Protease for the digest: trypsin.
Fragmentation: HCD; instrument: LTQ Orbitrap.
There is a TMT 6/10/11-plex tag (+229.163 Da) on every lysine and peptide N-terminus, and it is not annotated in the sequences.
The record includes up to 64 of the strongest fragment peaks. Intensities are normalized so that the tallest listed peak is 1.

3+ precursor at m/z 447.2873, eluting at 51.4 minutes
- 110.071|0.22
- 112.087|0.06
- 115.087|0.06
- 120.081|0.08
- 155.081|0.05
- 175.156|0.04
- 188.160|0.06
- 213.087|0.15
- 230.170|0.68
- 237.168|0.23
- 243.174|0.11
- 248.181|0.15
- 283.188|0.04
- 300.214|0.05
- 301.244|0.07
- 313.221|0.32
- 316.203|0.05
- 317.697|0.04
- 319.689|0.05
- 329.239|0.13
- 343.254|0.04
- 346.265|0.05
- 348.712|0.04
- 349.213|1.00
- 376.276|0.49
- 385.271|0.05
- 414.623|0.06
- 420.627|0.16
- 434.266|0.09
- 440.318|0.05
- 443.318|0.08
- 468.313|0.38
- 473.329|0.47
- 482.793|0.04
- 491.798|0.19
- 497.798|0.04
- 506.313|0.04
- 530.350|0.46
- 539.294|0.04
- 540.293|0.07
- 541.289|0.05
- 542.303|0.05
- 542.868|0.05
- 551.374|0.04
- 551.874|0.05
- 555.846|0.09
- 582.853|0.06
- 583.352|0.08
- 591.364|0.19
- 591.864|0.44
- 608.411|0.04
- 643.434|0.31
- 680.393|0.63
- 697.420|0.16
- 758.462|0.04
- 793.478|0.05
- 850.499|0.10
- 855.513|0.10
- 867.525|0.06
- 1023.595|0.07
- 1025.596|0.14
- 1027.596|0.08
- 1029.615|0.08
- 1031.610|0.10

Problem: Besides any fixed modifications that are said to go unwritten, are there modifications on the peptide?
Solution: No modifications to list.

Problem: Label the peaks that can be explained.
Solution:
  349.213 b4^2+
  230.170 whole tag
  680.393 b4-NH3
  376.276 y1
  473.329 y2
  530.350 y3
  468.313 b2-NH3
  643.434 y4
  237.168 y2^2+
  697.420 b4
  213.087 internal-PD
  329.239 b1
  243.174 b2^2+
  855.513 y6
  850.499 b6-NH3
  434.266 b6^2+
  301.244 a1
  867.525 b6
  112.087 imm. R-NH3
  793.478 b5-NH3
  155.081 internal-GP
  497.798 y7-NH3^2+
  482.793 b7^2+
  506.313 y7^2+
  758.462 y5
  283.188 b3-NH3^2+

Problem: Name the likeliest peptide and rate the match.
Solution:
1) VRPDLGPK 99%